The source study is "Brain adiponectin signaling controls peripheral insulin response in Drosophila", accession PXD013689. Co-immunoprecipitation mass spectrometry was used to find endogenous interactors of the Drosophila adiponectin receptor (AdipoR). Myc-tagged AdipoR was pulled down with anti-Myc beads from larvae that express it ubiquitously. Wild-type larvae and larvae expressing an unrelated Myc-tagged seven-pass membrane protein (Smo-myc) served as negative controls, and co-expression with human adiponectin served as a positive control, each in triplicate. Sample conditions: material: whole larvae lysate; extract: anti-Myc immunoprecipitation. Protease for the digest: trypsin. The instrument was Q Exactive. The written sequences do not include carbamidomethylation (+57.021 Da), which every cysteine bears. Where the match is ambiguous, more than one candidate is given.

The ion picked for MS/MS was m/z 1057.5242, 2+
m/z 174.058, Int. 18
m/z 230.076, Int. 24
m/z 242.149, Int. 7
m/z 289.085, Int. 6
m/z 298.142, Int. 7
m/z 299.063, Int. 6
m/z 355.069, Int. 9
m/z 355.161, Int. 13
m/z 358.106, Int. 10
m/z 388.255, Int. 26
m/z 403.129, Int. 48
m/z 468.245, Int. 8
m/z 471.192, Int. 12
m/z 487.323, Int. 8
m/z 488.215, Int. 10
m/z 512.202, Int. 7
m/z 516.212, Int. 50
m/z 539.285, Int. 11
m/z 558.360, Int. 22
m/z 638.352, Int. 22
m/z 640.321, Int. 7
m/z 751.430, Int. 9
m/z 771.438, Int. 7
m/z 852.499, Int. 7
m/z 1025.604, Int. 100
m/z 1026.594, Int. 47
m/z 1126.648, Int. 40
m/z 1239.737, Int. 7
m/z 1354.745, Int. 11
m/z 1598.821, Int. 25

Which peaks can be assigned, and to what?
388.255 [y3+] | 487.323 [y4+] | 558.360 [y5+] | 1025.604 [y9+] | 1126.648 [y10+] | 1239.737 [y11+] | 1354.745 [y12+] | 1598.821 [y14+] | 174.058 [b1+] | 289.085 [b2+] | 403.129 [b3+] | 516.212 [b4+] | 488.215 [a4+] | 230.076 [int(DN)] | 242.149 [int(QI)] | 355.161 [int(PEQ)] | 468.245 [int(PEQI)] | 539.285 [int(PEQIA)] | 638.352 [int(PEQIAV)]

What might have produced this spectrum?
[Acetyl]-MDNIDEDLTPEQIAVLQK
Confidence: 99%

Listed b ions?
b1, b2, b3 and b4.